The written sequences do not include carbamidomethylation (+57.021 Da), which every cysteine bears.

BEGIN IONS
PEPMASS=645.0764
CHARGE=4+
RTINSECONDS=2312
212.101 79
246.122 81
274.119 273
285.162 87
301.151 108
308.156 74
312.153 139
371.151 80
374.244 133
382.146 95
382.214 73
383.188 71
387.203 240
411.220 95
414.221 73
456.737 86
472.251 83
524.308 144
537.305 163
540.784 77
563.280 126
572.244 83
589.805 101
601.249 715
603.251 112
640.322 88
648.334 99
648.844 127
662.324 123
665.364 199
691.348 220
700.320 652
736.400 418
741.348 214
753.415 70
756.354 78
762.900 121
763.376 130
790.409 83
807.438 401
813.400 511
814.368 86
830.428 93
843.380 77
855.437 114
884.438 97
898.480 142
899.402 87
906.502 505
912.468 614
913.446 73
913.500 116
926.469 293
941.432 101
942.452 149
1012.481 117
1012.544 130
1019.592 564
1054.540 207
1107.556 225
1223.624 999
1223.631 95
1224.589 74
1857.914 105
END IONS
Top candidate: IGLTAHDFAQAASAPDVVLVHCER 0.90
PTMs: only the fixed ones
Chemical formula: C112H177N33O35S
Matched intensity: 46%
Cleavages seen: 11 of 23
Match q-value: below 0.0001
Protein's organism: Caulobacter vibrioides
Neutral mass: 2576.276 Da
Order taken from the database: I1-H6, D7-F8, S13-A14, P15-V17, H21-R24
What each peak is: 301.151 is int(AASA), 312.153 is int(PDV), 456.737 is y7(2+), 524.308 is int(PDVVL), 563.280 is b11(2+), 589.805 is b12-H2O(2+), 601.249 is y4, 662.324 is y18(3+), 691.348 is y12(2+), 700.320 is y5, 813.400 is y6, 855.437 is b8, 898.480 is a9, 912.468 is y7, 926.469 is b9, 1054.540 is b10, 1107.556 is b11-H2O, 1223.624 is y10

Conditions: Source species: Caulobacter vibrioides NA1000. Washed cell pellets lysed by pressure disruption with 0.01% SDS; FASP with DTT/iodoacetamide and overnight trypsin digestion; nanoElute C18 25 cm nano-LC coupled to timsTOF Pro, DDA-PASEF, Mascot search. Sample details: strain: NA1000; material: whole cells. Proteolytic enzyme: trypsin. Mass spectrometer used: timsTOF Pro.